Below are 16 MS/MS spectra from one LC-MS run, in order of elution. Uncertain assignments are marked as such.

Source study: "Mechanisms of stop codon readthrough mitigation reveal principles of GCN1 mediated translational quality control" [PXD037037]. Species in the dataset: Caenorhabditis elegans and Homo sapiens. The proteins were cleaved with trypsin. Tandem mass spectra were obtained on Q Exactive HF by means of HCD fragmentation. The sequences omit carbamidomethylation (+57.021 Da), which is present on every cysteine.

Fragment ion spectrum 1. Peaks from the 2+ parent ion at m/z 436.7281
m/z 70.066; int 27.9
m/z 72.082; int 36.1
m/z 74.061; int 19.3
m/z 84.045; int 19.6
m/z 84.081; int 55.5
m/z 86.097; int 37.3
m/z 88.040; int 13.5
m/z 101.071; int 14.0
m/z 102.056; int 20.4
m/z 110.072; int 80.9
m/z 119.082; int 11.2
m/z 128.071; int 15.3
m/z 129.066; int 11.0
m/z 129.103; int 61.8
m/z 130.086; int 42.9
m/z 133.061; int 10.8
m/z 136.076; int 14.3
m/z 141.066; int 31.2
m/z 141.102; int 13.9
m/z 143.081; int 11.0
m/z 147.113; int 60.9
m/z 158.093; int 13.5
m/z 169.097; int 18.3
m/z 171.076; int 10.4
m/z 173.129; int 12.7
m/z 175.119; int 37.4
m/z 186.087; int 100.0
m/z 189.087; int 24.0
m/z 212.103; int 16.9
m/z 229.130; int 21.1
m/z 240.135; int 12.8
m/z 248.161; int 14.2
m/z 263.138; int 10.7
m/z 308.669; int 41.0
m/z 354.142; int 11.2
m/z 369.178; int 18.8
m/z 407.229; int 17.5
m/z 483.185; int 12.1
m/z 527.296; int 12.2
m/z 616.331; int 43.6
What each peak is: {"y1 +K": 147.113, "y2 +T": 248.161, "y6": 616.331, "y6 2+": 308.669, "b3 +GGA": 186.087, "y1-H2O": 129.103, "y1-NH3": 130.086, "a3": 158.093, "int. AAP": 240.135, "int. PAAE": 369.178, "Imm-P": 70.066, "Imm-T": 74.061, "Imm-E-H2O": 84.045, "Imm-K-NH3": 84.081, "Imm-E": 102.056}
Peptide candidates:
* GGAAPAAETK, moderate, 70%
Precursor neutral mass: 871.442 Da

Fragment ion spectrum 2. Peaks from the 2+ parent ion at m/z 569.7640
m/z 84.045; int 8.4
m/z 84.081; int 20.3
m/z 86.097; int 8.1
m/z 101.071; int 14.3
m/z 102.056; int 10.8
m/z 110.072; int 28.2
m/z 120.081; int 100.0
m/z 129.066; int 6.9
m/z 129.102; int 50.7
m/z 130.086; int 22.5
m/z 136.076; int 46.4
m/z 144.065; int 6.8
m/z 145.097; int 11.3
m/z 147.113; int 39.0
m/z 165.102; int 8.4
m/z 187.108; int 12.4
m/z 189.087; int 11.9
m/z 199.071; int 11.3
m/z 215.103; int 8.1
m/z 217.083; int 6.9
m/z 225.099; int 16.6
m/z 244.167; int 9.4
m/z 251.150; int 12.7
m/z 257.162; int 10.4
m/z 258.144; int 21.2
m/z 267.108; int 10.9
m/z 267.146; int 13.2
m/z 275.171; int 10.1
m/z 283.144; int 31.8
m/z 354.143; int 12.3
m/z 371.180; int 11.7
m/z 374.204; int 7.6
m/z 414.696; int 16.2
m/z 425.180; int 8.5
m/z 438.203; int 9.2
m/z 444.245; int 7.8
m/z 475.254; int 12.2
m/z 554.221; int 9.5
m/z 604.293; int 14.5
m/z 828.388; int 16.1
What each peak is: none made
Peptide candidates: unidentified
Precursor neutral mass: 1137.513 Da

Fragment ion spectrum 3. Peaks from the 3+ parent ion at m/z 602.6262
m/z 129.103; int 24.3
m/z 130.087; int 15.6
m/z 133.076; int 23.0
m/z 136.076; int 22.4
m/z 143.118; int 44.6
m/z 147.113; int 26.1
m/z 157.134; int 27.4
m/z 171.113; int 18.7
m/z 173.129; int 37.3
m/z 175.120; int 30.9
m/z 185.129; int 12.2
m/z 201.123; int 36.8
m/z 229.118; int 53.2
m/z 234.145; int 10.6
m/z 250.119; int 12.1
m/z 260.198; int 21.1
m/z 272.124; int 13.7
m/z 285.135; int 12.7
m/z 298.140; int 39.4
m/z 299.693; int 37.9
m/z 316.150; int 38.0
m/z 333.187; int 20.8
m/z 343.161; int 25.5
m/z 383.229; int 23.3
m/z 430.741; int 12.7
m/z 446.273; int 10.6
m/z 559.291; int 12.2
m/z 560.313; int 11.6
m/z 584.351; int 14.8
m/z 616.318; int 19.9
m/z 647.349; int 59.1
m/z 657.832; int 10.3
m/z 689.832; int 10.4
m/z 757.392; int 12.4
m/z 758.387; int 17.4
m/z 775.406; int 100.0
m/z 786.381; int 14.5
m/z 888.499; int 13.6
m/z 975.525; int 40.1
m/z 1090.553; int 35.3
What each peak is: {"y1 +R": 175.120, "y5 2+": 299.693, "y7 2+ +FN(+0.98)": 430.741, "y10 2+ +GAE": 559.291, "y11 2+ +N": 616.318, "y12 2+ +M(+15.99)": 689.832, "b2 +AV": 171.113, "y12-CH4SO 2+": 657.832, "a2": 143.118}
Peptide candidates:
* AVEQM(+15.99)NGAEFN(+0.98)GRPLR, strong, 90%
Precursor error: +2.3 ppm
Share of listed intensity explained: 19%
Protein: RRM domain-containing protein (rbm-3.1, O45712)
Position in protein: 62-77
Precursor neutral mass: 1804.857 Da
Residues the ladder does not order: A1-V2, E3-Q4, G7-E9, F10-N11, G12-L15

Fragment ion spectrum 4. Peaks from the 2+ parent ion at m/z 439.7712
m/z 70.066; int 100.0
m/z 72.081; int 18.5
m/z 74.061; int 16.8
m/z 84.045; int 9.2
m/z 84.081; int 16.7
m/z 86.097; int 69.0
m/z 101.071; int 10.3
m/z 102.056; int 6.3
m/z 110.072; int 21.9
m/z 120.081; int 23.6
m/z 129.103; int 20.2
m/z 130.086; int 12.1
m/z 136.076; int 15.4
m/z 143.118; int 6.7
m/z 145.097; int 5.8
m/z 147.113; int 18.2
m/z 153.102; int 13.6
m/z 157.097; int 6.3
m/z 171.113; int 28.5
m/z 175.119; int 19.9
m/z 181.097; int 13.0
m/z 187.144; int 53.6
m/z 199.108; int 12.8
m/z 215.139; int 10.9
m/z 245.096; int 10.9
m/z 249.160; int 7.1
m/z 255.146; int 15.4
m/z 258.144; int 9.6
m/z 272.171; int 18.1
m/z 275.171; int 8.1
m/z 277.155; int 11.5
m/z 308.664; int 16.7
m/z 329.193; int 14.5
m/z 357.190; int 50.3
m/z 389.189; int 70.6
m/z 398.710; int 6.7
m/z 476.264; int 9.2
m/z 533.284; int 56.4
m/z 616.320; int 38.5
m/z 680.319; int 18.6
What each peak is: {"y1 +K": 147.113, "y3 +AG": 275.171, "b2 +VA": 171.113, "y1-H2O": 129.103, "y1-NH3": 130.086, "y3-NH3": 258.144, "b2-H2O": 153.102, "b6-NH3 2+": 329.193, "a2": 143.118, "Imm-V": 72.081, "Imm-K-NH3": 84.081, "Imm-L/I": 86.097, "Imm-Y": 136.076}
Peptide candidates:
* VARYLAGK at M+1, very weak, 35%
Precursor neutral mass: 877.528 Da (M+1 peak)

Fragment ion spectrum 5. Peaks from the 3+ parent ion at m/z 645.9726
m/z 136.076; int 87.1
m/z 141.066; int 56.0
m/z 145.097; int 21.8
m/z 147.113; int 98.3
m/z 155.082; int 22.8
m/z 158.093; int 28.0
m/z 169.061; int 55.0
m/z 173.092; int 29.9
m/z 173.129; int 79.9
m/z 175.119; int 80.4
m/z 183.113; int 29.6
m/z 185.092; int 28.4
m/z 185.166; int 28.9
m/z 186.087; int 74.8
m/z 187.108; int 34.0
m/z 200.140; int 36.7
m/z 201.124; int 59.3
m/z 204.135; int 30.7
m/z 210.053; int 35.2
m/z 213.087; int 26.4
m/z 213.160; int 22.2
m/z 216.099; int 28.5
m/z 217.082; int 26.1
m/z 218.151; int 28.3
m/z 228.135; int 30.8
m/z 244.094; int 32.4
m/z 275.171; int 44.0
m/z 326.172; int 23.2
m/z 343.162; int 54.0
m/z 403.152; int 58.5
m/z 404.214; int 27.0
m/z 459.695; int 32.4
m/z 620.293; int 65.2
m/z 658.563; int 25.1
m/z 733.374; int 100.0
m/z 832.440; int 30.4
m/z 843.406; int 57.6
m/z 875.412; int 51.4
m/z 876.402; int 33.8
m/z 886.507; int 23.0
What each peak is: {"y1 +K": 147.113, "y2 +A": 218.151, "y3 +G": 275.171, "y4 +E": 404.214, "y6 +SE": 620.293, "y7 +I": 733.374, "y8 +V": 832.440, "y15 2+": 875.412, "b2 +AN": 186.087, "y2-H2O": 200.140, "y2-NH3": 201.124, "b2-NH3": 169.061, "a2": 158.093}
Peptide candidates:
* ANPN(+0.98)RCEM(+15.99)LVISEEGAK at M+1, strong, 90%
Share of listed intensity explained: 40%
Protein: Na(+)/H(+) exchange regulatory cofactor-like protein nrfl-1 (nrfl-1, G5EDM4)
Position in protein: 81-97
Precursor neutral mass: 1934.896 Da (M+1 peak)
Residues the ladder does not order: A1-N2, P3-L9, S12-E13

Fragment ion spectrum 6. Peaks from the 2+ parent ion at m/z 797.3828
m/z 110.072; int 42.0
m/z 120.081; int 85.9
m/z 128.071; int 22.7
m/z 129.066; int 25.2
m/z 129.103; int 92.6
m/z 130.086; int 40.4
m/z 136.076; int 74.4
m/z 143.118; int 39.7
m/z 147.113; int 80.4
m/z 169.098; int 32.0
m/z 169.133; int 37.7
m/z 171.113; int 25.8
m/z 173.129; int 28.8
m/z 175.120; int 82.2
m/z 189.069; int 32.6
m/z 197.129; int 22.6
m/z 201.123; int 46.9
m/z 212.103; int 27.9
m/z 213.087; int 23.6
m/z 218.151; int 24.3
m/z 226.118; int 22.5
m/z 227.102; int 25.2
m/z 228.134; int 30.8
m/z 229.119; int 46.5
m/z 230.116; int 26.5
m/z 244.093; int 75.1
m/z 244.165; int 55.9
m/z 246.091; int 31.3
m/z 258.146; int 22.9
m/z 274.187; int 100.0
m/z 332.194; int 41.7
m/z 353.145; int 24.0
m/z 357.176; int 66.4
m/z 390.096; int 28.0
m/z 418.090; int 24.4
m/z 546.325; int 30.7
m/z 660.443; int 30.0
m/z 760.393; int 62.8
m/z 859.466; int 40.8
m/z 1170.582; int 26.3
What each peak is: {"y1 +R": 175.120, "y2 +V": 274.187, "y7": 760.393, "y8 +V": 859.466, "b2 +GM": 189.069, "b3 +G": 246.091, "y12-CH4SO": 1170.582, "int. GIG": 228.134, "int. VSA": 258.146}
Peptide candidates:
* GMGIGNGM(+15.99)VSAVNDVR at M+1, strong, 90%
Share of listed intensity explained: 25%
Protein: Carboxypeptidase (ctsa-2, Q94269)
Position in protein: 1842-1857
Precursor neutral mass: 1592.751 Da (M+1 peak)
Residues the ladder does not order: G1-M2, I4-M8, S10-D14

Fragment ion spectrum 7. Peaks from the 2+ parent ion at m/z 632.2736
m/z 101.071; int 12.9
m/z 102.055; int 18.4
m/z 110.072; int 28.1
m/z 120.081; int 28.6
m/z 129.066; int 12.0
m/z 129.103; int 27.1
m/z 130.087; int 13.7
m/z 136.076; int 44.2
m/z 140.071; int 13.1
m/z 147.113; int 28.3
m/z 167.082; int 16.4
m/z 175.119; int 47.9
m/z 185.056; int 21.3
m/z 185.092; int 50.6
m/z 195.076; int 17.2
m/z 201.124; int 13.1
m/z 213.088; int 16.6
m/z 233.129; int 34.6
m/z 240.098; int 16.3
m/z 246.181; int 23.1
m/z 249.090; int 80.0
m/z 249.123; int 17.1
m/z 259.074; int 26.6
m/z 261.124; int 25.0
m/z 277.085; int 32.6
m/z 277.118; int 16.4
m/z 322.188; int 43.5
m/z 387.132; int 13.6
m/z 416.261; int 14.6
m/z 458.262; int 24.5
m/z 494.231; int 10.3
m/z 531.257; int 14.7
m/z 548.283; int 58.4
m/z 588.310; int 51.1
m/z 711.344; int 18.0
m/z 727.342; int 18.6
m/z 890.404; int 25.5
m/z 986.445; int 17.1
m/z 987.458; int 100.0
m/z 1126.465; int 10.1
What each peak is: {"y1 +R": 175.119, "y2 +F": 322.188, "y4 +PE": 548.283, "y5 +Y": 711.344, "y7 +P(+15.99)Y": 987.458, "y7 2+": 494.231, "b2 +M(+15.99)E": 277.085, "y4-NH3": 531.257, "b2-CH4SO": 213.088, "b2-H2O": 259.074, "a2": 249.090, "int. YP-CO": 233.129, "int. P(+15.99)Y-CO": 249.123, "int. YP": 261.124, "int. P(+15.99)Y": 277.118, "Imm-E": 102.055, "Imm-F": 120.081, "Imm-Y": 136.076}
Peptide candidates:
* M(+15.99)EP(+15.99)YYPEFR, very weak, 25%
Precursor neutral mass: 1262.533 Da

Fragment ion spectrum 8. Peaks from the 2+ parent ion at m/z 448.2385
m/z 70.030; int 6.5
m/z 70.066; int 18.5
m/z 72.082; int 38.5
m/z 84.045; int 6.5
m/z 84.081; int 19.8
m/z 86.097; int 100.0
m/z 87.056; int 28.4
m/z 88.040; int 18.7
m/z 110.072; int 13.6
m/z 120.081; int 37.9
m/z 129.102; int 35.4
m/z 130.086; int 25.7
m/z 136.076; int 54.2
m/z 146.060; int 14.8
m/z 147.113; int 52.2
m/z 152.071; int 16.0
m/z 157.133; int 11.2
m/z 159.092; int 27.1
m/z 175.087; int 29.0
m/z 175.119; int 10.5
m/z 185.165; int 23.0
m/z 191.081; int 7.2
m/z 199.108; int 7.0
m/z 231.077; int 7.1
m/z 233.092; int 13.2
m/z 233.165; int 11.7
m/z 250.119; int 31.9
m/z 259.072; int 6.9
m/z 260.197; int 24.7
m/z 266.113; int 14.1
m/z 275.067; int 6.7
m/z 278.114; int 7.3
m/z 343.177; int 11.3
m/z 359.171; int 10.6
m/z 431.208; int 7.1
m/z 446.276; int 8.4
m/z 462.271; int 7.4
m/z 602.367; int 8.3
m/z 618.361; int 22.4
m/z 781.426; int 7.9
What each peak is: {"y1 +K": 147.113, "y2 +L": 260.197, "y3 +W(+15.99)": 462.271, "y5 +GV": 618.361, "y6 +Y": 781.426, "b2 +NY": 278.114, "y1-H2O": 129.102, "y1-NH3": 130.086, "a1": 87.056, "a2": 250.119, "int. GVW(+15.99)": 359.171, "Imm-V": 72.082, "Imm-K-NH3": 84.081, "Imm-L/I": 86.097, "Imm-Y": 136.076, "Imm-W": 159.092}
Peptide candidates:
* NYGVW(+15.99)LK, moderate, 70%
Precursor neutral mass: 894.462 Da

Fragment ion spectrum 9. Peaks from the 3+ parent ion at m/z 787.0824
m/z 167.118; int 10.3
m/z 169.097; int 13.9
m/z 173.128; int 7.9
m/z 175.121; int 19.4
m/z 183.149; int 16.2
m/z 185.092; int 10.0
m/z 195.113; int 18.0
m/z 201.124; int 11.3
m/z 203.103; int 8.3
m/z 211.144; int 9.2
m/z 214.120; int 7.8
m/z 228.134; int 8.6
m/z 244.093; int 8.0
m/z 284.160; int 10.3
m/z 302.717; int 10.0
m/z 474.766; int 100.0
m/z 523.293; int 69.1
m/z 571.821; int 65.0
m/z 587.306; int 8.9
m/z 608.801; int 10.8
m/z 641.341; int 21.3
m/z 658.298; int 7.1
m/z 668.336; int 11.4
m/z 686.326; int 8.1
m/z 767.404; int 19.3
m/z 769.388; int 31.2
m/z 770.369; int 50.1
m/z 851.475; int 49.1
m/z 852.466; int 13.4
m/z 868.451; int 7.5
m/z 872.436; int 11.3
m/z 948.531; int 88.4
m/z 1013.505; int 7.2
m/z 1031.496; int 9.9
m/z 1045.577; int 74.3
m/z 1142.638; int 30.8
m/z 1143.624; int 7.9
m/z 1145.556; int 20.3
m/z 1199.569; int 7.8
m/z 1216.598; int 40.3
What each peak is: {"y1 +R": 175.121, "y6": 641.341, "y8 +PL": 851.475, "y9 +P": 948.531, "y9 2+": 474.766, "y10 +P": 1045.577, "y10 2+": 523.293, "y11 +P": 1142.638, "y11 2+": 571.821, "b2 +TT": 203.103, "b6": 668.336, "b7 +V": 767.404, "b8 +T": 868.451, "b10 +YN": 1145.556, "b11 +A": 1216.598, "b11 2+": 608.801, "b2-H2O": 185.092, "b3-H2O": 284.160, "b9-H2O": 1013.505, "b11-NH3": 1199.569, "int. PP-CO": 167.118, "int. AP": 169.097, "int. TV-CO": 173.128, "int. PL-CO": 183.149, "int. PP": 195.113, "int. TV": 201.124, "int. PL": 211.144, "int. VQ": 228.134}
Peptide candidates:
* TTVQTHVTYNAPPPPLPQSGPR at M+1, very strong, 99%
Share of listed intensity explained: 82%
Protein: Intermediate filament protein ifd-2 (ifd-2, Q19782)
Position in protein: 406-427
Precursor neutral mass: 2358.225 Da (M+1 peak)
Residues the ladder does not order: V3-H6, Y9-N10, P15-L16, P17-P21

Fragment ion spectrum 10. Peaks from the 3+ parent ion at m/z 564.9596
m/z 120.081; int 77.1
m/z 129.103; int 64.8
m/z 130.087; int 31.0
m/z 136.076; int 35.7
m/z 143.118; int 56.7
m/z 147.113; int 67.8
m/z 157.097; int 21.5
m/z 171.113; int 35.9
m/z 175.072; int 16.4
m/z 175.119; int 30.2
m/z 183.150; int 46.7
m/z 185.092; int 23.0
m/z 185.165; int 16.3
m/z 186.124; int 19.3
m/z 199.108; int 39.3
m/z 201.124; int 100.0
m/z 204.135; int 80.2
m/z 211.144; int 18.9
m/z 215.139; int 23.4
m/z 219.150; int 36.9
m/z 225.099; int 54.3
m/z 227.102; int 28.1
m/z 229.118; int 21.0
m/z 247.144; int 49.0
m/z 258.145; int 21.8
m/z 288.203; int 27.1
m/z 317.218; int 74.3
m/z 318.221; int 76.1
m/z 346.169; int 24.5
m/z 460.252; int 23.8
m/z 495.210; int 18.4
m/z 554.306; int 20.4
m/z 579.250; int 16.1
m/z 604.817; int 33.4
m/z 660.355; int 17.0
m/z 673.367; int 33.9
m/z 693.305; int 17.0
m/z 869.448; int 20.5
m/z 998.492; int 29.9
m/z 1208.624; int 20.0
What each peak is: {"y1 +R": 175.119, "y2 +I": 288.203, "y4 +HE": 554.306, "y7 +SEV": 869.448, "y8 +E": 998.492, "y10 +PI": 1208.624, "y10 2+": 604.817, "b2 +GL": 171.113, "b3 +S": 258.145, "a2": 143.118}
Peptide candidates:
* GLSPEPIESEVHEIR at M+1, very strong, 99%
Share of listed intensity explained: 20%
Protein: Moesin/ezrin/radixin homolog 1 (frm-1, G5EEG8)
Position in protein: 3575-3589
Precursor neutral mass: 1691.857 Da (M+1 peak)
Residues the ladder does not order: G1-L2, P4-E5, P6-I7, S9-V11, H12-E13

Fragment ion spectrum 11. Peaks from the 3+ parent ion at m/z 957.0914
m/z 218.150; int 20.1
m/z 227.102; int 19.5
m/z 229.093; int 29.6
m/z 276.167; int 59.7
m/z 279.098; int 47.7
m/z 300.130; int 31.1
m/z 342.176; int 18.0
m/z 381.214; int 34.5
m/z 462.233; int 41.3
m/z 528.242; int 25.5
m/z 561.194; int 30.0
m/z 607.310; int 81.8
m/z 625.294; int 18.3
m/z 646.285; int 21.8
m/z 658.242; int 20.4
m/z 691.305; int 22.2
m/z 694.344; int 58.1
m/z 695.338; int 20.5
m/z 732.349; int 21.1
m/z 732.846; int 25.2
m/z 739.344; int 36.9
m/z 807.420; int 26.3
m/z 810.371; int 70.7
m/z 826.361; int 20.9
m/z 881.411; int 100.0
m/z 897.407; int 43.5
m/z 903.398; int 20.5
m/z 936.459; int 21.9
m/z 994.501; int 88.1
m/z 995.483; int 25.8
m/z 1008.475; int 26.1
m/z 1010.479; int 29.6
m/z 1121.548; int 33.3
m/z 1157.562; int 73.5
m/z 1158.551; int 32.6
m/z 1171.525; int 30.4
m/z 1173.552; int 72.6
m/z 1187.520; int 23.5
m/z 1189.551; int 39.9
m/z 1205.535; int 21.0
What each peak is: {"y2 +AK": 218.150, "y3 +Y": 381.214, "y5 +PE": 607.310, "y6 +S": 694.344, "y7 +L": 807.420, "y8 +E": 936.459, "y10 +GQ": 1121.548}
Peptide candidates:
* WEDYREM(+15.99)VYGSADGAGQELSPEYAK at M+2, moderate, 80%
* W(+15.99)EDYREMVYGSADGAGQELSPEYAK at M+2, very weak, 10%
Positional isomers that this scan does not fully resolve.
Protein: Reticulocalbin-3 (calu-1, G5EBH7)
Position in protein: 120-144
Precursor neutral mass: 2868.252 Da (M+2 peak)

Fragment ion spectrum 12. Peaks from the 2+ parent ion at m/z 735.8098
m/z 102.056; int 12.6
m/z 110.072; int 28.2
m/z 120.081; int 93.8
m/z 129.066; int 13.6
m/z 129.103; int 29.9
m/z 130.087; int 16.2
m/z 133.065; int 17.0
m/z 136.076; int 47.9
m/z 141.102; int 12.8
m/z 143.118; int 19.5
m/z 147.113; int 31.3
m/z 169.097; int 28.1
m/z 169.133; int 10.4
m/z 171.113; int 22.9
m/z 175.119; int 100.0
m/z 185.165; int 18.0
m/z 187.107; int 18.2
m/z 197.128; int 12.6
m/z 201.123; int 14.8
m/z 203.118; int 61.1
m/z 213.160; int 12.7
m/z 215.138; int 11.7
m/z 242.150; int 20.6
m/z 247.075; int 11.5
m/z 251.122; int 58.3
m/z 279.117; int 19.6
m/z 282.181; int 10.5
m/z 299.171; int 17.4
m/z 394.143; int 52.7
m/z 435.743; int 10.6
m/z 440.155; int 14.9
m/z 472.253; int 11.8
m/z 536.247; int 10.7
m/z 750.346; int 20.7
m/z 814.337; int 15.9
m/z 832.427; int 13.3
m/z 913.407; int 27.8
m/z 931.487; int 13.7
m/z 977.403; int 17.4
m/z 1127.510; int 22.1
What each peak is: {"y1 +R": 175.119, "y4 +VM(+15.99)D": 536.247, "y6 +YD": 814.337, "y7 +Y": 977.403, "b2 +FM": 279.117, "b3 +D": 394.143, "y4-CH4SO": 472.253, "y6-CH4SO": 750.346, "y7-CH4SO": 913.407, "a2": 251.122, "int. MD": 247.075, "Imm-F": 120.081, "Imm-Y": 136.076}
Peptide candidates:
* FMDVYYDVM(+15.99)DR at M+1, very strong, 99%
Share of listed intensity explained: 49%
Protein: NTF2-related export protein (nxt-1, Q9U757)
Position in protein: 23-33
Precursor neutral mass: 1469.605 Da (M+1 peak)
Residues the ladder does not order: F1-M2, Y6-D7, V8-D10

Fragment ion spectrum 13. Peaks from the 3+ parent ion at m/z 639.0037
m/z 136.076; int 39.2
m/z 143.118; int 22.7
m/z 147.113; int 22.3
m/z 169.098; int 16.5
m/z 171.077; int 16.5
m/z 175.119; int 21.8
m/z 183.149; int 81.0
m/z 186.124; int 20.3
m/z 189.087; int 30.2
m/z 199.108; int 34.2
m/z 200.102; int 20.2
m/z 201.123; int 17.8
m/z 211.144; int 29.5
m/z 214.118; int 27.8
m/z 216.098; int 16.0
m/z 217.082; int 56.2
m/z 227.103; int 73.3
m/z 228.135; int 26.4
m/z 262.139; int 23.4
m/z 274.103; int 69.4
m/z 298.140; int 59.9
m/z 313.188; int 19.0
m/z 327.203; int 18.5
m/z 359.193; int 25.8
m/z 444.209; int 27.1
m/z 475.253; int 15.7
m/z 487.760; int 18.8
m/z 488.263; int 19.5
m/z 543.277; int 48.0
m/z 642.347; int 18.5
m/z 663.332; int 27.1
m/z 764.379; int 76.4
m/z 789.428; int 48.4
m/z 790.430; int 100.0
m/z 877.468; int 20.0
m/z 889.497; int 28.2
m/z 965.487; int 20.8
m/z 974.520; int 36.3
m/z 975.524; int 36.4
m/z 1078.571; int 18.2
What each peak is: {"y1 +K": 147.113, "y2 +D": 262.139, "y4 +NV": 475.253, "y6 +ST": 663.332, "y7 +T": 764.379, "y8 +I": 877.468, "y9 +P": 974.520, "y9 2+": 487.760, "b2 +TD": 217.082, "b4 +IN": 444.209, "b5 +V": 543.277, "b6 +V": 642.347, "a2": 189.087, "int. PEA": 298.140, "int. NVV": 313.188, "int. INV": 327.203, "y9 2+ M+1": 488.263, "y9 M+1": 975.524}
Peptide candidates:
* TDINVVPEAPITSTNVDK at M+2, very strong, 99%
Share of listed intensity explained: 43%
Protein: Peptidase_M13_N domain-containing protein (nep-17, O45569)
Position in protein: 848-865
Precursor neutral mass: 1913.989 Da (M+2 peak)
Residues the ladder does not order: T1-D2, I3-N4, P7-A9, S13-T14, N15-V16

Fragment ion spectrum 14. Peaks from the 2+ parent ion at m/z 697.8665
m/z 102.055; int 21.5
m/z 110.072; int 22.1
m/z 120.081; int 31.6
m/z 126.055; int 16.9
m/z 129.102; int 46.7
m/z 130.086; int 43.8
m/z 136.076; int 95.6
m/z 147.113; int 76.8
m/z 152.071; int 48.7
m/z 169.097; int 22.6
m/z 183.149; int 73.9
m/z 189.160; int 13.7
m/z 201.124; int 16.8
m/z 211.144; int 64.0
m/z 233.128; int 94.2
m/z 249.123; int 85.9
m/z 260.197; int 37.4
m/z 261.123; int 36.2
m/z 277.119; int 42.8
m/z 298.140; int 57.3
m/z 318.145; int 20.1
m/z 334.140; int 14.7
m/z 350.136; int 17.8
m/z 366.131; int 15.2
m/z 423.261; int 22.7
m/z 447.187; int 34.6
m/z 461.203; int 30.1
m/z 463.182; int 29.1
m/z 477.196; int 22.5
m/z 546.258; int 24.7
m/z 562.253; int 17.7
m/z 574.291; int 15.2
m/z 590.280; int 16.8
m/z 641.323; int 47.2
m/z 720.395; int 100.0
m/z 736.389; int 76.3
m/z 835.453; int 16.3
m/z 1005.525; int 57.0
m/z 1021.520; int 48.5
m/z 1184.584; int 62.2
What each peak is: {"y1 +K": 147.113, "y2 +L": 260.197, "y3 +Y": 423.261, "y6 +P(+15.99)AE": 736.389, "y7 +V": 835.453, "y9 +GE": 1021.520, "y10 +Y": 1184.584, "y11 2+ +P": 641.323, "b2 +IP": 211.144, "y1-H2O": 129.102, "y1-NH3": 130.086, "a2": 183.149, "int. PY-CO": 233.128, "int. PY": 261.123, "int. PYG": 318.145, "int. YGE": 350.136, "int. PYGE": 447.187, "int. P(+15.99)AEY": 477.196, "int. PYGEV": 546.258, "int. P(+15.99)AEYL": 590.280, "Imm-E": 102.055, "Imm-Y": 136.076}
Peptide candidates:
* IPYGEVP(+15.99)AEYLK, moderate, 70%
Precursor neutral mass: 1393.718 Da

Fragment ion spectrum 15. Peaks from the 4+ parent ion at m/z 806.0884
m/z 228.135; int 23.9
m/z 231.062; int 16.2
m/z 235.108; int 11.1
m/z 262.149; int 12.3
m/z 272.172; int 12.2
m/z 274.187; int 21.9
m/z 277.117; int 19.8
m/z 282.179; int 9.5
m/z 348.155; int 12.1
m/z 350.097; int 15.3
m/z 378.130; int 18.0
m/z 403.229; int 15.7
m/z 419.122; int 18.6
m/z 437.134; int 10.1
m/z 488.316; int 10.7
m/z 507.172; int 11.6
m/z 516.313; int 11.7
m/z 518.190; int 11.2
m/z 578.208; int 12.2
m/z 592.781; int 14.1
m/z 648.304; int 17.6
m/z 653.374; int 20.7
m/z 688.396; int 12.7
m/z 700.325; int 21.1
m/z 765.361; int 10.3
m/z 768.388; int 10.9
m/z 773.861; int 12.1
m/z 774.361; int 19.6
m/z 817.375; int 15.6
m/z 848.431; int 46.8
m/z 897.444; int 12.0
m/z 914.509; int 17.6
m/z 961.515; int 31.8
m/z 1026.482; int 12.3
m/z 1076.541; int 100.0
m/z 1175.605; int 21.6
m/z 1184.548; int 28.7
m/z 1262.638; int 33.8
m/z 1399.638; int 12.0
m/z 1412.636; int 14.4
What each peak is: {"y2 +VR": 274.187, "y3 +E": 403.229, "y4 +I": 516.313, "y5 +H": 653.374, "y7 +ED": 897.444, "y8 +E": 1026.482, "y10 +GT": 1184.548, "y10 2+": 592.781, "y12 +SQ": 1399.638, "y12 2+": 700.325, "y13 2+ +F": 773.861, "y14 2+ +S": 817.375, "b2 +DD": 231.062, "b3 +F": 378.130, "b4 +E": 507.172, "b5 +A": 578.208, "int. FEA": 348.155, "y13 2+ M+1": 774.361}
Peptide candidates:
* DDFEAEFGDETDSQSFSQGTEEDHIEVR at M+2, very strong, 99%
Share of listed intensity explained: 38%
Protein: Thioredoxin reductase-like selenoprotein T homolog selt-1.1 (selt-1.1, Q9U3N5)
Position in protein: 40-67
Precursor neutral mass: 3220.324 Da (M+2 peak)
Residues the ladder does not order: E6-Q14, S17-Q18, G19-T20, E22-D23, V27-R28

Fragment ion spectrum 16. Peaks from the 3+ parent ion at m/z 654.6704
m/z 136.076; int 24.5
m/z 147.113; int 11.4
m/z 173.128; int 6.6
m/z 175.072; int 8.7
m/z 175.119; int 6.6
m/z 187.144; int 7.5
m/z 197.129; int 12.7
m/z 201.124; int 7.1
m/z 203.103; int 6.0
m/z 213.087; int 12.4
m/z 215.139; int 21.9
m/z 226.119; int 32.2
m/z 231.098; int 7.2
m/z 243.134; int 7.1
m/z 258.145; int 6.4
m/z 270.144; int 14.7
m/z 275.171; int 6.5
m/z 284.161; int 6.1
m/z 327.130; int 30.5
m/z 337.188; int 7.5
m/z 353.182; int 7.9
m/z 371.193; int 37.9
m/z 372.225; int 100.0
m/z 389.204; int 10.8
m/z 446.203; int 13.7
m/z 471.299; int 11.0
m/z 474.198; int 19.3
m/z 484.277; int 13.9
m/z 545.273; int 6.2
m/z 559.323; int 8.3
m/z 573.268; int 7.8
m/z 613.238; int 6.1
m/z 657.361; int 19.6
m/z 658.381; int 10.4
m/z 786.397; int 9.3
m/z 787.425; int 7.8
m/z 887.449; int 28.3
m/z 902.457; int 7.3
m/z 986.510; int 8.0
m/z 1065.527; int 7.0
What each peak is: {"y1 +K": 147.113, "y2 +Q": 275.171, "y3 +P": 372.225, "y4 +V": 471.299, "y6 +GE": 657.361, "y7 +E": 786.397, "y8 +T": 887.449, "y9 +V": 986.510, "b2 +SS": 175.072, "b4 +LT": 389.204, "y2-NH3": 258.145, "b3-H2O": 270.144, "b4-H2O": 371.193, "b5-H2O": 484.277, "int. SL-CO": 173.128, "int. LT-CO": 187.144, "int. VP": 197.129, "int. SL": 201.124, "int. TE-CO": 203.103, "int. PD": 213.087, "int. LT": 215.139, "int. PQ": 226.119, "int. TE": 231.098, "int. PDN": 327.130, "int. PDNF": 474.198, "int. PDNFV": 573.268}
Peptide candidates:
* SSLTIPDNFVTEGEVPQK at M+1, very strong, 99%
Share of listed intensity explained: 78%
Protein: Transthyretin-like family protein (ttr-59, H2KYJ2)
Position in protein: 105-122
Precursor neutral mass: 1960.989 Da (M+1 peak)
Residues the ladder does not order: L3-T4, I5-F9, G13-E14